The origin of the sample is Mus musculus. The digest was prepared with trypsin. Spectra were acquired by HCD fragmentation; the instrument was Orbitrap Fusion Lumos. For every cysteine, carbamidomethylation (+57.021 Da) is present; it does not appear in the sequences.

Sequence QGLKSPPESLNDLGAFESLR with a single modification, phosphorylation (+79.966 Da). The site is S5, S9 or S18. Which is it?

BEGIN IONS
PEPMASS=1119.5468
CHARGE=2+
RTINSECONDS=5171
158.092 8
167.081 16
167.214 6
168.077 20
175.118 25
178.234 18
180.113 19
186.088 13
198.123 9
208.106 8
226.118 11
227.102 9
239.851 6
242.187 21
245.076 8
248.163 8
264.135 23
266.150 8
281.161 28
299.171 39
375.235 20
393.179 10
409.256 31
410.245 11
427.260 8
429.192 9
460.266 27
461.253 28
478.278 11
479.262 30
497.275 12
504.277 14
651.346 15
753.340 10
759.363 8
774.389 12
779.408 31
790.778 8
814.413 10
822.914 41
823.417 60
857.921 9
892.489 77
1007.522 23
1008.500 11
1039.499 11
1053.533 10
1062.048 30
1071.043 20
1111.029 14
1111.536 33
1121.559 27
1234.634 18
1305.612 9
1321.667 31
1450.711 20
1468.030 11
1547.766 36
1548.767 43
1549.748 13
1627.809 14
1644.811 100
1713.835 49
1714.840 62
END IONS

Agreement with y15^2 at 822.914, y14 at 1547.766 and y15 at 1644.811 is found for S5 but not for S9. The modification must be on S5, not on S18, to fit y15^2 at 822.914, y8 at 892.489 and y15 at 1644.811. S5 carries the modification: QGLKS(ph)PPESLNDLGAFESLR.

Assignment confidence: high, 99%
What each peak is: a2 at 158.092, b2-18 at 168.077, y1 at 175.118, b2 at 186.088, int PE at 227.102, int LK at 242.187, b3-18 at 281.161, b3 at 299.171, y3 at 375.235, b4-18 at 409.256, b4-17 at 410.245, b4 at 427.260, y4 at 504.277, y5 at 651.346, y14^2 at 774.389, y7 at 779.408, y15-17^2 at 814.413, y15^2 at 822.914, y15^2 iso1 at 823.417, y8 at 892.489, y9 at 1007.522, precursor-17^2 at 1111.029, precursor-17^2 iso1 at 1111.536, y10 at 1121.559, y11 at 1234.634, y12 at 1321.667, y13 at 1450.711, y14 at 1547.766, y14 iso1 at 1548.767, y15-17 at 1627.809, y15 at 1644.811, y16-98 at 1713.835, y16-98 iso1 at 1714.840